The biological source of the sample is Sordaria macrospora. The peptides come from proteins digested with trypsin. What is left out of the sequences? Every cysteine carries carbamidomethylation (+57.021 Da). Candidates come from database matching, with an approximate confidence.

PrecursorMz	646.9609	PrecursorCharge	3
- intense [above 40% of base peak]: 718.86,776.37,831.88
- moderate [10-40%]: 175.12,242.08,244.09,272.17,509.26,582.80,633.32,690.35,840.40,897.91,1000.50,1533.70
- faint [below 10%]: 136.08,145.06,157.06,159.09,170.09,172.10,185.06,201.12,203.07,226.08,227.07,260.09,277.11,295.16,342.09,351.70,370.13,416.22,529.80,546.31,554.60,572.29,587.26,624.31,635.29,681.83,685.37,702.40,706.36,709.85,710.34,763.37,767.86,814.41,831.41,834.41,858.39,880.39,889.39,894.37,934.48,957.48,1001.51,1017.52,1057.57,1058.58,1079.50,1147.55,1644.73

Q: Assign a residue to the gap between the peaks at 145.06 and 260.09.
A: The two peaks differ by 115.03; this matches aspartate (D), residue mass 115.03.

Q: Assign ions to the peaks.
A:
145.06	b2
159.09	W immonium
175.12	y1
185.06	internal SD-18
203.07	internal SD
242.08	b3-18
244.09	internal DQ
260.09	b3
295.16	y5(2+)
351.70	y6(2+)
370.13	b4-18
416.22	y7(2+)
509.26	y8(2+)
572.29	y5-17
582.80	y9(2+)
624.31	y10-18(2+)
633.32	y10(2+)
681.83	y11-17(2+)
685.37	y6-17
690.35	y11(2+)
702.40	y6
709.85	y12-18(2+)
710.34	y12-17(2+)
718.86	y12(2+)
767.86	y13-17(2+)
776.37	y13(2+)
814.41	y7-17
831.88	y14-17(2+)
840.40	y14(2+)
897.91	y15(2+)
1000.50	y8-17
1017.52	y8
1147.55	y9-17

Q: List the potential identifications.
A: GSDQDGNTFWELGSNRR
Match confidence: 99%

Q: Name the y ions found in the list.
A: y1, y5, y6, y7, y8, y9, y10, y11, y12, y13, y14 and y15.